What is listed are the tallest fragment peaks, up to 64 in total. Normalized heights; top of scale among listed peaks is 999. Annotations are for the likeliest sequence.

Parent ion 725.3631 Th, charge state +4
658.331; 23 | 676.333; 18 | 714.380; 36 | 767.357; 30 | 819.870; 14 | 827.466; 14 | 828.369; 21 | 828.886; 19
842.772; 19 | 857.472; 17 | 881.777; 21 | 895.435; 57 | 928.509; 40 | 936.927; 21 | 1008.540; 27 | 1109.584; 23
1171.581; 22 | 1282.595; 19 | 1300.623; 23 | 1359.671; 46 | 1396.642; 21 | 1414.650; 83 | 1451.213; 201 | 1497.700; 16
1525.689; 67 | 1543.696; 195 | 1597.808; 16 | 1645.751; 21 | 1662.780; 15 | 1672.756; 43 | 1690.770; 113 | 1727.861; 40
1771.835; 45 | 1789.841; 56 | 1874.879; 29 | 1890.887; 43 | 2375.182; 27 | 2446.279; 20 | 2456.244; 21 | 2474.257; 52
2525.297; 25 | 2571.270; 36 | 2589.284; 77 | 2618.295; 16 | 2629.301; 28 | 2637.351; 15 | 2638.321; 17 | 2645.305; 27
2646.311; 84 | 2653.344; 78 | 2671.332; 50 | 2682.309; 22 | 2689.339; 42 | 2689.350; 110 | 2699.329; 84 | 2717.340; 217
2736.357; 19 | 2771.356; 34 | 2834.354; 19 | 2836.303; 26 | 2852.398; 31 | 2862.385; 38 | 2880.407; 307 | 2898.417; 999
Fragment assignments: 767.357 [y7], 1008.540 [y9 +IK], 1109.584 [y10 +T], 1727.861 [y15], 2525.297 [y22], 1171.581 [b10], 1300.623 [b11 +E], 1414.650 [b12 +N], 1543.696 [b13 +E], 1690.770 [b14 +F], 1789.841 [b15 +V], 1890.887 [b16 +T], 2375.182 [b20], 2474.257 [b21 +V], 2589.284 [b22 +D], 2646.311 [b23 +G], 2717.340 [b24 +A], 2637.351 [y23-NH3], 1282.595 [b11-H2O], 1396.642 [b12-H2O], 1525.689 [b13-H2O], 1672.756 [b14-H2O], 1771.835 [b15-H2O], 936.927 [b16-H2O(2+)], 2456.244 [b21-H2O], 2571.270 [b22-H2O], 2629.301 [b23-NH3], 2699.329 [b24-H2O], 1662.780 [a14], 2618.295 [a23], 2689.350 [a24], 2898.417 [precursor]
Peptide candidates:
  EDEINKRTNAENEFVTIKKDVDGAY (confidence 99%)
Modified residues: none
Formula: C124H196N34O46
Monoisotopic mass: 2897.4043 Da
Error: +6.5 ppm
Organism: Homo sapiens
Neutral mass: 2897.423 Da

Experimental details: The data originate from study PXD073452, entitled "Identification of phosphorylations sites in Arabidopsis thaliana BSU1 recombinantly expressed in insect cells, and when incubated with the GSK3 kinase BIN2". The sample derives from Arabidopsis thaliana. The digest was prepared with chymotrypsin.